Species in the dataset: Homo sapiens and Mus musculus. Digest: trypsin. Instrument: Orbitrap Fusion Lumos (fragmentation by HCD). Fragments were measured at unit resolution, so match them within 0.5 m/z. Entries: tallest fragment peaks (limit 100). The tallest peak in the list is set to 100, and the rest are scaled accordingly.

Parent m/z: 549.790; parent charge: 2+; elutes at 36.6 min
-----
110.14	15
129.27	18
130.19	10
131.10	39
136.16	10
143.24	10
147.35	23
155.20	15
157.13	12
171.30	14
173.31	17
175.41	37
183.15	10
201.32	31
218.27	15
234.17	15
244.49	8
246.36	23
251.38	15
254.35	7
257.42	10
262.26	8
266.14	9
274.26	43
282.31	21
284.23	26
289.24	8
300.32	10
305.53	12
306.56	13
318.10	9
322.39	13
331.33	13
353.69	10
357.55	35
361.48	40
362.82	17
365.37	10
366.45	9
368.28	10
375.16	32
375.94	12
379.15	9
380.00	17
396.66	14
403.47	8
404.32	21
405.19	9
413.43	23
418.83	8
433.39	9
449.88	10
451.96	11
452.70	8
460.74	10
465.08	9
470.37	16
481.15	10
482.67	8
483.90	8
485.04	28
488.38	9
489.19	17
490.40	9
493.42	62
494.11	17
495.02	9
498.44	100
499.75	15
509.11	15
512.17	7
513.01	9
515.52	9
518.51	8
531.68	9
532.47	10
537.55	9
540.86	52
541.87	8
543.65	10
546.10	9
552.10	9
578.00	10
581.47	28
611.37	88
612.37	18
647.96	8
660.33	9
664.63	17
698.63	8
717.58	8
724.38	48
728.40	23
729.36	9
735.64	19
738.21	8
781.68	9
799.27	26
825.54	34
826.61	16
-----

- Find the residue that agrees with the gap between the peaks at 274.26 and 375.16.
  The step is 100.90; threonine (T) has residue mass 101.05 and matches it.

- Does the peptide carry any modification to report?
  Yes, it bears carbamidomethylation on C2.

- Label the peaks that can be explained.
  175.41 y1, 361.48 y3, 498.44 y4, 611.37 y5, 724.38 y6, 825.54 y7, 493.42 y8^2+, 274.26 b2, 375.16 b3, 488.38 b4, 470.37 b4-H2O, 246.36 a2, 540.86 p-H2O^2+, 110.14 immonium H, 612.37 y5 isotope, 826.61 y7 isotope

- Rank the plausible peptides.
  LC(+57.02)TILHADR (confidence 99%)

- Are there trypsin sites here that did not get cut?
  None present.

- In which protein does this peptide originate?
  Rod cGMP-specific 3',5'-cyclic phosphodiesterase subunit beta (Pde6b, P23440, Mus musculus), residues 83 to 91.

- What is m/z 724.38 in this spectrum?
  The ion observed at m/z 724.38 is y6. It represents the last 6 residues (ILHADR), charge 1+.